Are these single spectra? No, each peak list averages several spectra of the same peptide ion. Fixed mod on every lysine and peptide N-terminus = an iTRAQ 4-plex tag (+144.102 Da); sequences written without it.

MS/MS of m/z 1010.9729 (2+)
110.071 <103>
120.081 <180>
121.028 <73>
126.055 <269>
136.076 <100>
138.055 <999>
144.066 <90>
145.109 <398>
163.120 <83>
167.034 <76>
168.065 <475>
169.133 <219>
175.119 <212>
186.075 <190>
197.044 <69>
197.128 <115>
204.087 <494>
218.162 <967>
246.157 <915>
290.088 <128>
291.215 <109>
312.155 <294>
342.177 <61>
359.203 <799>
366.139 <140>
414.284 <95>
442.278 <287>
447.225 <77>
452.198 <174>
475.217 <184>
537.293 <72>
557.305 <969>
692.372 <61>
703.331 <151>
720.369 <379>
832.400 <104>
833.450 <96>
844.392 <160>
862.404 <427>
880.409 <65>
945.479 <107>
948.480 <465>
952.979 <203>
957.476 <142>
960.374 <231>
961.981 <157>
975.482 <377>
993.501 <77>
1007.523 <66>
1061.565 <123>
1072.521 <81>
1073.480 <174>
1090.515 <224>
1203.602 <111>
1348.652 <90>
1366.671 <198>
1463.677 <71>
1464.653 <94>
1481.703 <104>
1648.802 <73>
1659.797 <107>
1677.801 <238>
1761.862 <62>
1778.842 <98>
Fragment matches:
175.119: y1
359.203: y3
960.374: y8
1464.653: y12
246.157: b1
442.278: b3
557.305: b4
720.369: b5
833.450: b6
948.480: b7
1061.565: b8
342.177: y3-NH3
862.404: y8-H3PO4
975.482: y9-H3PO4
1090.515: y10-H3PO4
1203.602: y11-H3PO4
1366.671: y12-H3PO4
1481.703: y13-H3PO4
1677.801: y15-H3PO4
218.162: a1
414.284: a3
692.372: a5
961.981: prec-H3PO4^2
169.133: int(PV-CO)
197.128: int(PV)
312.155: int(PVD)
475.217: int(PVDY)
703.331: int(PVDYID)
136.076: immonium Y
145.109: whole tag
Call: TPVDYIDLPYSSS[Phospho]PSR
Conf.: 70%
Other candidates: TPVDYIDLPYS[Phospho]SSPSR (prob. 15%); TPVDYIDLPYSS[Phospho]SPSR (prob. 10%)
The fragments leave the site open.
Source protein: Sorbin and SH3 domain-containing protein 1 (Sorbs1, Q62417)
Protein's organism: Mus musculus

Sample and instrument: Derived from Mus musculus. Fragmentation was done with HCD.